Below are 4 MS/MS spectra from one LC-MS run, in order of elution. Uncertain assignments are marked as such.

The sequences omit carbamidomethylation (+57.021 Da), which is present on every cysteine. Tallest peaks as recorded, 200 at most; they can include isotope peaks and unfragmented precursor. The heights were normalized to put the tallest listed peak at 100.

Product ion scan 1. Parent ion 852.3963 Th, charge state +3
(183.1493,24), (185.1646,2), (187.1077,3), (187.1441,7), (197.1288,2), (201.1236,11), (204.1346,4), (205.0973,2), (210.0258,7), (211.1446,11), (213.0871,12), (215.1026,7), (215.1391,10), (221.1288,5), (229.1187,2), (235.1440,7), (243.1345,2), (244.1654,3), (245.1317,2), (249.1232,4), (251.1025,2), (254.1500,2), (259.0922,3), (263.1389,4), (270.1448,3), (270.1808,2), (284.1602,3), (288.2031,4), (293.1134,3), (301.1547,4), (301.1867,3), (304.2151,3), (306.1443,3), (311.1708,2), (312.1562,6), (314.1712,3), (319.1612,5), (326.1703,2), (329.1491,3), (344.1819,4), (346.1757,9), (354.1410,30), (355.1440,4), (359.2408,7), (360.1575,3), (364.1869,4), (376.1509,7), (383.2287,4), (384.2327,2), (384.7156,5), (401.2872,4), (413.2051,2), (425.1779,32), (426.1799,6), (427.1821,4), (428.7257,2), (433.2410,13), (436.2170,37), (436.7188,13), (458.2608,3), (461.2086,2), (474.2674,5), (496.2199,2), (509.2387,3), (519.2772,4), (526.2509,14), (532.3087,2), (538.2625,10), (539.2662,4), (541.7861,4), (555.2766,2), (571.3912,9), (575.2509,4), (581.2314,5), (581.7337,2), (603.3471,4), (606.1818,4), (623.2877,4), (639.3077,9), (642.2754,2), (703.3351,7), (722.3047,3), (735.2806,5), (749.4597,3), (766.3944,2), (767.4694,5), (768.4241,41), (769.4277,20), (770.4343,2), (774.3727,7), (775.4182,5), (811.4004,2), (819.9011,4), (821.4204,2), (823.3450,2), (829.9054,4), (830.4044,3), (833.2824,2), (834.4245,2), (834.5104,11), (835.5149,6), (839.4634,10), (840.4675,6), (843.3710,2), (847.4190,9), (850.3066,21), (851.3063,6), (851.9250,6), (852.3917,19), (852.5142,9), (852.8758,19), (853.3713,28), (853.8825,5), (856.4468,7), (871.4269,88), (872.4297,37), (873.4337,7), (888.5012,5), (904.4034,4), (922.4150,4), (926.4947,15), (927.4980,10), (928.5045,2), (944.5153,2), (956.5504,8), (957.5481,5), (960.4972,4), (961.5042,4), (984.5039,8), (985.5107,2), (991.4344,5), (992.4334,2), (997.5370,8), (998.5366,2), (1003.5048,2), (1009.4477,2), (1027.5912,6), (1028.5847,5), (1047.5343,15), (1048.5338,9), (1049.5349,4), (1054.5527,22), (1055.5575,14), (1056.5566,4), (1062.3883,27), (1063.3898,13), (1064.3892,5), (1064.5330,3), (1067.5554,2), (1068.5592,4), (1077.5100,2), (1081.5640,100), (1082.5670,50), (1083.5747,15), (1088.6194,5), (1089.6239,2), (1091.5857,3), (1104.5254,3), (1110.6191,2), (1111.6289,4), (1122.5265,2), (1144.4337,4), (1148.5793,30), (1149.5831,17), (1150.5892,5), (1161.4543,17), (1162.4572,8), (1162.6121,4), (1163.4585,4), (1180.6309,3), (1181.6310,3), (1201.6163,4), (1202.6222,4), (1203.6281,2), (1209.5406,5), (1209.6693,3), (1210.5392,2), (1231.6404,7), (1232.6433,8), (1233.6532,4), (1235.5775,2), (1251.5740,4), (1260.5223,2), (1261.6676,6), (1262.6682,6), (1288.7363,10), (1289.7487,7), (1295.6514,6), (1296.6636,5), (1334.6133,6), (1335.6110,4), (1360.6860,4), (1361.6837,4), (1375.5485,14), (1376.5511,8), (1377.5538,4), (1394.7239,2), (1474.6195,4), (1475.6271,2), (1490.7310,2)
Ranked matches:
  MLDTNCDPDVVDVPIPANDDAIR (very high, 99%)
Mods: only the fixed ones; Chemical formula: C106H171N29O40S2; Organism: Synechocystis sp.; Measured neutral mass: 2554.167 Da
What each peak is: 245.1317 is b2, 288.2031 is y2, 312.1562 is internal PDV, 314.1712 is internal DVV, 359.2408 is y3, 360.1575 is b3, 427.1821 is internal DPDV, 436.2170 is y8^2+, 436.7188 is y8^2+ iso1, 461.2086 is b4, 474.2674 is y4, 526.2509 is internal PDVVD, 575.2509 is b5, 703.3351 is y6, 735.2806 is b6, 774.3727 is y7, 833.2824 is b7-17, 850.3066 is b7, 851.3063 is b7 iso1, 852.3917 is parent^3+, 871.4269 is y8, 872.4297 is y8 iso1, 873.4337 is y8 iso2, 984.5039 is y9, 985.5107 is y9 iso1, 1062.3883 is b9, 1063.3898 is b9 iso1, 1064.3892 is b9 iso2, 1064.5330 is y10-17, 1081.5640 is y10, 1082.5670 is y10 iso1, 1083.5747 is y10 iso2, 1144.4337 is b10-17, 1161.4543 is b10, 1162.4572 is b10 iso1, 1162.6121 is y11-18, 1163.4585 is b10 iso2, 1180.6309 is y11, 1181.6310 is y11 iso1, 1260.5223 is b11, 1295.6514 is y12, 1296.6636 is y12 iso1, 1375.5485 is b12, 1376.5511 is b12 iso1, 1377.5538 is b12 iso2, 1394.7239 is y13, 1474.6195 is b13, 1475.6271 is b13 iso1

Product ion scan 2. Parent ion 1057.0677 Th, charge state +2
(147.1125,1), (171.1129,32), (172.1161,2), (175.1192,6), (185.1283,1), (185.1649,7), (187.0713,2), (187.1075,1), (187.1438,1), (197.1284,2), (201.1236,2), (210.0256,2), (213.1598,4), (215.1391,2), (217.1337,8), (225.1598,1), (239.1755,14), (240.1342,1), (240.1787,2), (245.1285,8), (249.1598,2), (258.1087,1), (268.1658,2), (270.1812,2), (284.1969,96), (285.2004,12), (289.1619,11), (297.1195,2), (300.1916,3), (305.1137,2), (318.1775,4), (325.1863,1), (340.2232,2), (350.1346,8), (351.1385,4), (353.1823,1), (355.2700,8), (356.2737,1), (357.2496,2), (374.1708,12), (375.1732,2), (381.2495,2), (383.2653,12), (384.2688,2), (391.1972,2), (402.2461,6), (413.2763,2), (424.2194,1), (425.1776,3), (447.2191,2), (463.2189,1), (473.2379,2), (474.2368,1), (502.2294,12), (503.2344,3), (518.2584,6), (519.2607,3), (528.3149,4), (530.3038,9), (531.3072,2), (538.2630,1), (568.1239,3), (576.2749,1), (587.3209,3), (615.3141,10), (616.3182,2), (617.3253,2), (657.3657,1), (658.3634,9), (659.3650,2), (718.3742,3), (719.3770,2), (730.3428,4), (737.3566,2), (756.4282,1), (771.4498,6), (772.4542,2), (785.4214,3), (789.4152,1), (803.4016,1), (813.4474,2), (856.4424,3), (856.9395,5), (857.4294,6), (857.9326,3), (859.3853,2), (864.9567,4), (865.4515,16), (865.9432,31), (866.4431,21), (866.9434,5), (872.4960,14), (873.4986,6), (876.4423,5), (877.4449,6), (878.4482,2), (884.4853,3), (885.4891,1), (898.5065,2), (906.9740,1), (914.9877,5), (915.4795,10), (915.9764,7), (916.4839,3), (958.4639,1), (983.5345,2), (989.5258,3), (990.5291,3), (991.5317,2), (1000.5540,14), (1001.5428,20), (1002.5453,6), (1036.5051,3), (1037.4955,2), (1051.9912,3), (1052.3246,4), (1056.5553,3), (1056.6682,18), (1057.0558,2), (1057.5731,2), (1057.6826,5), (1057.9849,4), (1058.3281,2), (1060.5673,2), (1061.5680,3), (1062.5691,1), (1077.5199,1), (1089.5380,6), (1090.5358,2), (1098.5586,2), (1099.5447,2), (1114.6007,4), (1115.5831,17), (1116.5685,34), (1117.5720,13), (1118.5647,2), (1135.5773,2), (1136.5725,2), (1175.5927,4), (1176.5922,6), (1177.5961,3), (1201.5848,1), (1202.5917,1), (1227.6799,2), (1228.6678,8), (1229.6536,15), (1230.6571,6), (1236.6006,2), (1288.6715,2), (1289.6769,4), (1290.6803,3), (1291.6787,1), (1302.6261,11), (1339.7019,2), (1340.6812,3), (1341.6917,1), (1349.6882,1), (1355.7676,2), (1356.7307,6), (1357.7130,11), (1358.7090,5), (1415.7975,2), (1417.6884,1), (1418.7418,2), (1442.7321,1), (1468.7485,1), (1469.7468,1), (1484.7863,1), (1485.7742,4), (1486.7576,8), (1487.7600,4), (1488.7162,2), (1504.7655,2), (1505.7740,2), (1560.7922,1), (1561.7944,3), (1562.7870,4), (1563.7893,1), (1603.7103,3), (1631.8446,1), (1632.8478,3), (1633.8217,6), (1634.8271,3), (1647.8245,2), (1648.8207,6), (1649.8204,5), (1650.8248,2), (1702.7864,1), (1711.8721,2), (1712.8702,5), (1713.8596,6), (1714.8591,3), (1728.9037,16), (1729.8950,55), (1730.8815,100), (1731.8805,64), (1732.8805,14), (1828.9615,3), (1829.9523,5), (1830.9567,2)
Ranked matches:
  AVIVPFEQLN(deam)Q(deam)TLQQINR (very high, 98%)
Mods: deamidation on N10 and deamidation on Q11; Chemical formula: C94H153N25O30; Organism: Synechocystis sp.; Measured neutral mass: 2112.121 Da
What each peak is: 171.1129 is b2, 172.1161 is b2 iso1, 175.1192 is y1, 185.1649 is internal VI-28, 187.1438 is internal TL-28, 197.1284 is internal VP, 213.1598 is internal VI, 215.1391 is internal TL, 217.1337 is internal PF-28, 245.1285 is internal PF, 258.1087 is internal EQ, 284.1969 is b3, 285.2004 is b3 iso1, 289.1619 is y2, 355.2700 is a4, 356.2737 is a4 iso1, 374.1708 is internal PFE, 375.1732 is internal PFE iso1, 383.2653 is b4, 384.2688 is b4 iso1, 402.2461 is y3, 473.2379 is internal VPFE, 474.2368 is internal VPFE iso1, 502.2294 is internal PFEQ, 503.2344 is internal PFEQ iso1, 518.2584 is internal FEQL, 519.2607 is internal FEQL iso1, 530.3038 is y4, 531.3072 is y4 iso1, 615.3141 is internal PFEQL, 616.3182 is internal PFEQL iso1, 658.3634 is y5, 659.3650 is y5 iso1, 730.3428 is internal PFEQLN(deam), 756.4282 is b7, 771.4498 is y6, 772.4542 is y6 iso1, 856.9395 is y14-18^2+, 857.4294 is y14-17^2+, 857.9326 is y14-17^2+ iso1, 865.9432 is y14^2+, 866.4431 is y14^2+ iso1, 866.9434 is y14^2+ iso2, 872.4960 is y7, 873.4986 is y7 iso1, 884.4853 is b8, 885.4891 is b8 iso1, 906.9740 is y15-17^2+, 915.4795 is y15^2+, 915.9764 is y15^2+ iso1, 916.4839 is y15^2+ iso2, 983.5345 is y8-18, 1001.5428 is y8, 1002.5453 is y8 iso1, 1098.5586 is y9-18, 1099.5447 is y9-17, 1116.5685 is y9, 1117.5720 is y9 iso1, 1229.6536 is y10, 1230.6571 is y10 iso1, 1339.7019 is y11-18, 1340.6812 is y11-17, 1341.6917 is y11-17 iso1, 1357.7130 is y11, 1358.7090 is y11 iso1, 1468.7485 is y12-18, 1469.7468 is y12-18 iso1, 1486.7576 is y12, 1487.7600 is y12 iso1, 1633.8217 is y13, 1634.8271 is y13 iso1, 1711.8721 is b15, 1712.8702 is y14-18, 1713.8596 is y14-18 iso1, 1714.8591 is y14-18 iso2, 1730.8815 is y14, 1731.8805 is y14 iso1, 1732.8805 is y14 iso2, 1829.9523 is y15, 1830.9567 is y15 iso1

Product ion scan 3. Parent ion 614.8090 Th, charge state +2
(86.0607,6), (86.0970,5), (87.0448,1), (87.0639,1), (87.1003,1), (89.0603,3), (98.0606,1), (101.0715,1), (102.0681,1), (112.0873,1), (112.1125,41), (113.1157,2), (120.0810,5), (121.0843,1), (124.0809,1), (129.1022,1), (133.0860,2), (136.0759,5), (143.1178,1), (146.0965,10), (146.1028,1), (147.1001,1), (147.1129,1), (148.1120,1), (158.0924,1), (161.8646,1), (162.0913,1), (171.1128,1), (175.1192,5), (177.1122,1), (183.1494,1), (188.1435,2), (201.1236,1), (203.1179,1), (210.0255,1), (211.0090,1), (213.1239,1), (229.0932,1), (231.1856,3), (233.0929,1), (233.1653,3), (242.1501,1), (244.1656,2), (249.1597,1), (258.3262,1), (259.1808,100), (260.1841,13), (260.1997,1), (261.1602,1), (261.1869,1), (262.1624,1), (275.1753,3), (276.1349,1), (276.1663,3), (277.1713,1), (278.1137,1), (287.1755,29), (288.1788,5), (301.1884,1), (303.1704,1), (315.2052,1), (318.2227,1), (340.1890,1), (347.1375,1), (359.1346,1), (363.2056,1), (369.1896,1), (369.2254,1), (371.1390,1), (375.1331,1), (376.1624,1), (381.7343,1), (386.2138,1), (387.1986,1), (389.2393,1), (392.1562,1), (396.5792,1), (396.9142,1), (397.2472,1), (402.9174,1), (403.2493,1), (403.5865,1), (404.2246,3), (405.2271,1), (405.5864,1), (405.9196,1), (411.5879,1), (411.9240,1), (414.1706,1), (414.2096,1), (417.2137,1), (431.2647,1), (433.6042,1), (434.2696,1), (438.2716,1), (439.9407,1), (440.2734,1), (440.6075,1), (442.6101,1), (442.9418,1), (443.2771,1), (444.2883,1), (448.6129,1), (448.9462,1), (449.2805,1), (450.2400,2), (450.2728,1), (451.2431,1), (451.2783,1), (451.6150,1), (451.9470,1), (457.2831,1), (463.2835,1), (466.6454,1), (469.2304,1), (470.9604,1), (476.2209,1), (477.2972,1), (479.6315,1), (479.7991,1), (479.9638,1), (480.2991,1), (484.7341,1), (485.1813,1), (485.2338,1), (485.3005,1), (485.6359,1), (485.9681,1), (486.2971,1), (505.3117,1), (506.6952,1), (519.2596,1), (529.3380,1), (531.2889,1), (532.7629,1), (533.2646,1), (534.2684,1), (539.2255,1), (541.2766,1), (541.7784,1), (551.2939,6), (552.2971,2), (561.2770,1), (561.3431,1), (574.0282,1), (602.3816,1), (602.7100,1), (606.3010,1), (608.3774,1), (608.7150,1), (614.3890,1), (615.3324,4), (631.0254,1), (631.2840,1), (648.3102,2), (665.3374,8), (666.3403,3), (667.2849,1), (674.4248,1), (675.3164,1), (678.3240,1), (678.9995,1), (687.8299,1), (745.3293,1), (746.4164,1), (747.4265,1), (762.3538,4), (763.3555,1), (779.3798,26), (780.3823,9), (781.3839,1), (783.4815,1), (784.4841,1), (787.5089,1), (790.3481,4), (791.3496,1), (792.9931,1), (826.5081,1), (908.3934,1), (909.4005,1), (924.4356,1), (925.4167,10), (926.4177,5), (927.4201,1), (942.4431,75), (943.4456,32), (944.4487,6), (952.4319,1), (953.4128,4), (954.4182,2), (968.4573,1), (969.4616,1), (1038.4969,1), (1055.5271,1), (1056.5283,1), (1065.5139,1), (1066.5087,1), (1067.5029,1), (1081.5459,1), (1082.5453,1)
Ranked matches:
  (+26)-FLYNNFQTR (moderate, 65%)
Measured neutral mass: 1227.603 Da
What each peak is: 86.0970 is immonium L/I, 87.1003 is immonium L/I iso1, 101.0715 is immonium Q, 112.0873 is immonium R-17, 120.0810 is immonium F, 121.0843 is immonium F iso1, 136.0759 is immonium Y, 146.0965 is a1, 147.1001 is a1 iso1, 158.0924 is y1-17, 175.1192 is y1, 229.0932 is internal NN, 259.1808 is a2, 260.1841 is a2 iso1, 261.1869 is a2 iso2, 276.1349 is internal FQ, 276.1663 is y2, 277.1713 is y2 iso1, 278.1137 is internal YN, 287.1755 is b2, 288.1788 is b2 iso1, 376.1624 is internal NNF, 386.2138 is y3-18, 387.1986 is y3-17, 392.1562 is internal YNN, 404.2246 is y3, 405.2271 is y3 iso1, 450.2400 is b3, 451.2431 is b3 iso1, 519.2596 is y8-18^2+, 539.2255 is internal YNNF, 551.2939 is y4, 552.2971 is y4 iso1, 606.3010 is parent-17^2+, 648.3102 is y5-17, 665.3374 is y5, 666.3403 is y5 iso1, 678.3240 is b5, 762.3538 is y6-17, 763.3555 is y6-17 iso1, 779.3798 is y6, 780.3823 is y6 iso1, 781.3839 is y6 iso2, 924.4356 is y7-18, 925.4167 is y7-17, 926.4177 is y7-17 iso1, 927.4201 is y7-17 iso2, 942.4431 is y7, 943.4456 is y7 iso1, 944.4487 is y7 iso2, 1038.4969 is y8-17, 1055.5271 is y8, 1056.5283 is y8 iso1

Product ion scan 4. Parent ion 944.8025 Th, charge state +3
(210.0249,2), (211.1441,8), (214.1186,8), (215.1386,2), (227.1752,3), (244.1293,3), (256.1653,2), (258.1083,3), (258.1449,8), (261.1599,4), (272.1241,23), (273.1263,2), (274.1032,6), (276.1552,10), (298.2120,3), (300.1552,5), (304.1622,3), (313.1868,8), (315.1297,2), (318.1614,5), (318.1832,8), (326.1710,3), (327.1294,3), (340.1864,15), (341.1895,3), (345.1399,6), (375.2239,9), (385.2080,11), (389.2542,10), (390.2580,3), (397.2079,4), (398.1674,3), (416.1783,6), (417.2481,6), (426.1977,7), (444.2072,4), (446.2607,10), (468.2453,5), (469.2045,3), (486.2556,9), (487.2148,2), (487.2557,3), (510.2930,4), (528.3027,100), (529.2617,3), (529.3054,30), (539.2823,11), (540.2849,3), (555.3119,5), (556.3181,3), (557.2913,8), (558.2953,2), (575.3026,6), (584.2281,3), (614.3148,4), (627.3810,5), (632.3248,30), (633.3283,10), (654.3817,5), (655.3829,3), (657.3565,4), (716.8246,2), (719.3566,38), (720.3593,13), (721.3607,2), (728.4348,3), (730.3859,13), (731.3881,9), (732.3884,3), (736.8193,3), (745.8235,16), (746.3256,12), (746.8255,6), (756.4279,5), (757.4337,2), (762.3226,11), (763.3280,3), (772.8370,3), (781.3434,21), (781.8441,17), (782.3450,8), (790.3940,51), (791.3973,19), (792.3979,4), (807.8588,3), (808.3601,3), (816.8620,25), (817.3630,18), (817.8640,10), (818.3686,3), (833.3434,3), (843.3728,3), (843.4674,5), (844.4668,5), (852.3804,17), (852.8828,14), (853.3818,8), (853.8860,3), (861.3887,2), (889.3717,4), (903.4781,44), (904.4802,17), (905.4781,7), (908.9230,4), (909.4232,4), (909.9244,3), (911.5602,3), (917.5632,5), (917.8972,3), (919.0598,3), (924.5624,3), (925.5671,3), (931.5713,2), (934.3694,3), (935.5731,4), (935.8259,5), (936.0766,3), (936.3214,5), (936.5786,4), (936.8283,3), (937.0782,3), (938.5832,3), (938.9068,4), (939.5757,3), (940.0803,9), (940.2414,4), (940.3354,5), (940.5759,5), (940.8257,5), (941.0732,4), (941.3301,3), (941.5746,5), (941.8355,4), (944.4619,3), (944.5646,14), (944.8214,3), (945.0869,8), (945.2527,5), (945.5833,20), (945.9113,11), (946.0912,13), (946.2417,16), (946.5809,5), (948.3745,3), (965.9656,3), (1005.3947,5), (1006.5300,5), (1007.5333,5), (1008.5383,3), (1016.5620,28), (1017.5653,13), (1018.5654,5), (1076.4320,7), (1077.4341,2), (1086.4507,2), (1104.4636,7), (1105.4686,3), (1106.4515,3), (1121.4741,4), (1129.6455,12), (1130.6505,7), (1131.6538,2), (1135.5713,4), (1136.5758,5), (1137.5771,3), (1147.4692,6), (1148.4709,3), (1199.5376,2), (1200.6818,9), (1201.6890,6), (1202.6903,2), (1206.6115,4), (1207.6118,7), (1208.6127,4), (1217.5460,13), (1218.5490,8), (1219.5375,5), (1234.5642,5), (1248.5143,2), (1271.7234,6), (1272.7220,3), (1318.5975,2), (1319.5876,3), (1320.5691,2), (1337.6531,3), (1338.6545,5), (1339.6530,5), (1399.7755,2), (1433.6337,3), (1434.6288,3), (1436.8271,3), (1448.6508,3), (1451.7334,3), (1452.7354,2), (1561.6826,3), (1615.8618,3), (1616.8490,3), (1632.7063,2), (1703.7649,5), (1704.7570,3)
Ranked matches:
  DGVLTAGN(deam)CSQITDGAAALLLASGEAVEK (very high, 98%)
Mods: deamidation on N8; Chemical formula: C118H198N32O46S; Organism: Synechocystis sp.; Measured neutral mass: 2831.386 Da
What each peak is: 214.1186 is internal AAA, 215.1386 is internal LT, 227.1752 is internal LL, 244.1293 is a3, 256.1653 is internal AAL, 258.1083 is internal GEA, 258.1449 is y2-18, 272.1241 is b3, 273.1263 is b3 iso1, 274.1032 is internal TDG, 276.1552 is y2, 298.2120 is internal ALL, 300.1552 is internal EAV, 315.1297 is internal DGAA, 345.1399 is internal TAGN(deam), 375.2239 is y3, 385.2080 is b4, 446.2607 is y4, 468.2453 is b5-18, 486.2556 is b5, 487.2557 is b5 iso1, 539.2823 is b6-18, 540.2849 is b6-18 iso1, 557.2913 is b6, 558.2953 is b6 iso1, 575.3026 is y5, 614.3148 is b7, 632.3248 is y6, 633.3283 is y6 iso1, 719.3566 is y7, 720.3593 is y7 iso1, 721.3607 is y7 iso2, 790.3940 is y8, 791.3973 is y8 iso1, 792.3979 is y8 iso2, 889.3717 is b9, 903.4781 is y9, 904.4802 is y9 iso1, 905.4781 is y9 iso2, 1016.5620 is y10, 1017.5653 is y10 iso1, 1018.5654 is y10 iso2, 1086.4507 is b11-18, 1104.4636 is b11, 1105.4686 is b11 iso1, 1129.6455 is y11, 1130.6505 is y11 iso1, 1131.6538 is y11 iso2, 1199.5376 is b12-18, 1200.6818 is y12, 1201.6890 is y12 iso1, 1202.6903 is y12 iso2, 1217.5460 is b12, 1218.5490 is b12 iso1, 1271.7234 is y13, 1272.7220 is y13 iso1, 1318.5975 is b13, 1399.7755 is y15, 1433.6337 is b14, 1434.6288 is b14 iso1, 1561.6826 is b16, 1615.8618 is y17, 1632.7063 is b17, 1703.7649 is b18, 1704.7570 is b18 iso1

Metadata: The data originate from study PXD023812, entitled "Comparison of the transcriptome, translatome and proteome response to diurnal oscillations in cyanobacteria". The biological material was derived from Synechocystis sp. PCC 6803 substr. GT-I. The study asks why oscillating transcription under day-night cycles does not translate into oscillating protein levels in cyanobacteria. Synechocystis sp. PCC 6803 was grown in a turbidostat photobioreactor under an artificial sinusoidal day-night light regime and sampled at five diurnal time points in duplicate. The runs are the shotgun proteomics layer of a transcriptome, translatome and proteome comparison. Experimental condition: strain: PCC 6803 substrain GT-I; material: cells; medium: BG-11; setting: turbidostat photobioreactor, artificial day-night light regime, 7% CO2. Proteolysis: trypsin. The mass spectrometer used was Q Exactive HF, with HCD as the fragmentation method.